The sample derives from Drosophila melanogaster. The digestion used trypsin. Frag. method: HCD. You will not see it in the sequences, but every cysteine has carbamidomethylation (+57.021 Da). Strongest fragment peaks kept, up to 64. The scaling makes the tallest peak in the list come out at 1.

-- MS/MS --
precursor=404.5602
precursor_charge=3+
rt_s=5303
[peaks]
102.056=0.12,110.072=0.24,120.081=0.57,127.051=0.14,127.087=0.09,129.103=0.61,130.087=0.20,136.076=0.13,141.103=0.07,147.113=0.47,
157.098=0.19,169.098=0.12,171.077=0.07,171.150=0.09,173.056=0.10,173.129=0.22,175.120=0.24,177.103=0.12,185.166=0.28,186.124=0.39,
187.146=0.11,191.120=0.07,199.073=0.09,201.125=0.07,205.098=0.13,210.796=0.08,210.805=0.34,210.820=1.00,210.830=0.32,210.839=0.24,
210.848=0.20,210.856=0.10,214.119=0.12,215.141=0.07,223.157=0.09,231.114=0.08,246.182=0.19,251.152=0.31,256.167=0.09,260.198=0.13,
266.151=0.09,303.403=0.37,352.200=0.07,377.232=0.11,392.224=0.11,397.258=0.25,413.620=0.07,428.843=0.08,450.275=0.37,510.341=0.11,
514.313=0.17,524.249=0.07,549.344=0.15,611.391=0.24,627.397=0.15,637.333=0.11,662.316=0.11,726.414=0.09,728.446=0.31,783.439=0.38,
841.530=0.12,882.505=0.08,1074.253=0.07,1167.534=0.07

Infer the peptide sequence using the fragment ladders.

Precursor at m/z 404.5602 and 3+, hence neutral mass 1210.659 Da.

y fragments, read from the C-terminus, starting with one water and one proton (19.018):
y1 147.113: +128.095 = K
y2 260.198: +113.085 = L/I
y3 397.258: +137.060 = H
y4 510.341: +113.083 = L/I
y5 611.391: +101.050 = T
y6 726.414: +115.023 = D
y7 783.439: +57.025 = G
y8 882.505: +99.066 = V
From: last y ion; to: whole peptide (MH+); difference: 329.16 = an unresolved gap

Combined: [gap 329.16]VGDTLHLK. These steps give only the mass of each gap. I and L are not distinguished.

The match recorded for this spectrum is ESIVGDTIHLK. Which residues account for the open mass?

ESI weighs 329.159, for the gap of 329.16.
The whole peptide comes to 1210.656 Da, against 1210.659 measured.

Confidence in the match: 0.99
Peak labels:
a1	102.056
imm H	110.072
y1-18	129.103
y1-17	130.087
y1	147.113
b2-18	199.073
y2	260.198
internal-TIH	352.200
y7^2	392.224
y3	397.258
y4	510.341
y5	611.391
y6	726.414
y7	783.439
y8	882.505